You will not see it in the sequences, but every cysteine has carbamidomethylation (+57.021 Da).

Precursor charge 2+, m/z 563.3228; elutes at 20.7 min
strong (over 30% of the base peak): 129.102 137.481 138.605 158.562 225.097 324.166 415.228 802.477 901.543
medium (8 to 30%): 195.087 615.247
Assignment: SHVTTAQLIR
Match confidence: 60%
Other candidates: nothing close
Observed mass: 1124.631 Da
Fragment ions: b2 = 225.097; b3 = 324.166; y7 = 802.477; y8 = 901.543

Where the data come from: Sample source (organism): Caenorhabditis elegans. Conditions of this sample: material: embryos; treatment: heat stress (26 °C); extract: GFP-Trap immunoprecipitation. For digestion, trypsin was used. The instrument was Orbitrap Exploris 480, and the fragmentation method was HCD.